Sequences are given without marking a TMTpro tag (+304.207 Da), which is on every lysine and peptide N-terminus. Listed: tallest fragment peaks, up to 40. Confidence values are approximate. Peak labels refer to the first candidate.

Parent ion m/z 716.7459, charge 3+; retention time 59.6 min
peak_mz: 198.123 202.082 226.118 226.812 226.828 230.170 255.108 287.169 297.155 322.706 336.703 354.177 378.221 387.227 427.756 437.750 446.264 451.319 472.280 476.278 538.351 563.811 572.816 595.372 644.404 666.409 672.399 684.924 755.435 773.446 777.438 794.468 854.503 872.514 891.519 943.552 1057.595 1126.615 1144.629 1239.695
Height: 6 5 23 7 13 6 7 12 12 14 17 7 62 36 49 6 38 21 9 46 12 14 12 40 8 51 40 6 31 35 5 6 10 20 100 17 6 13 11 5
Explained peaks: 451.319 y1 +K | 538.351 y2 +S | 595.372 y3 +G | 666.409 y4 +A | 794.468 y5 +Q | 891.519 y6 +P | 446.264 y6²⁺ | 476.278 b2 +GN | 672.399 b4 +PV | 773.446 b5 +T | 872.514 b6 +V | 943.552 b7 +A | 1057.595 b8 +N | 1144.629 b9 +S | 777.438 y5-NH3 | 437.750 y6-NH3²⁺ | 755.435 b5-H2O | 854.503 b6-H2O | 1126.615 b9-H2O | 1239.695 b10-H2O | 644.404 a4 | 198.123 PQ-CO internal | 202.082 NS internal | 226.118 PQ internal | 297.155 PQA internal | 354.177 PQAG internal
Match: GNPVTVANSIPQAGSK
ID confidence: high, 99%
Modified residues: only the fixed ones
Error: -1.7 ppm
Precursor neutral mass: 2147.216 Da
Stretches of unproven order: G1-N2, P3-V4

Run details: Proteins were proteolysed with trypsin. The instrument used was Orbitrap Fusion Lumos.